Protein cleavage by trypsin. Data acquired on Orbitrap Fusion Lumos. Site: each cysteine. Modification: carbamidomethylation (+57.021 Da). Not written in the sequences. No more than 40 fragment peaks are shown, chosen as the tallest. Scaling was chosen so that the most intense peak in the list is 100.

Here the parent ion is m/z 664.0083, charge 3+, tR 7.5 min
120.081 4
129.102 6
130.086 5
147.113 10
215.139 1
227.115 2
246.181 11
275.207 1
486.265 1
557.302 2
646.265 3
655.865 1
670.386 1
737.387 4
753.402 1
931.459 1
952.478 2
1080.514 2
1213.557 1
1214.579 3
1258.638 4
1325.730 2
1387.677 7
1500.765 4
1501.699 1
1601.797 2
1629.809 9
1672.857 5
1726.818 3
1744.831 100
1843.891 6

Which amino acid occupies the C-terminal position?
Residue: lysine (K).

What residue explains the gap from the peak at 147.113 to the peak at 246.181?
The residue matching the gap of 99.068 is valine (V), residue mass 99.068.

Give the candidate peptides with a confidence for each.
1. SRLEALSTERDEIEDVK - 99%

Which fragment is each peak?
y(1)-H2O: 129.102
y(1)-NH3: 130.086
y(1): 147.113
b(2)-NH3: 227.115
y(2): 246.181
b(4): 486.265
b(5): 557.302
b(6): 670.386
b(11): 1258.638
b(12): 1387.677
b(13): 1500.765
b(14): 1629.809
b(15)-H2O: 1726.818
b(15): 1744.831
b(16): 1843.891

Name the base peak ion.
What appears at m/z 1744.831 is b(15), namely the first 15 residues (SRLEALSTERDEIED), charge 1+.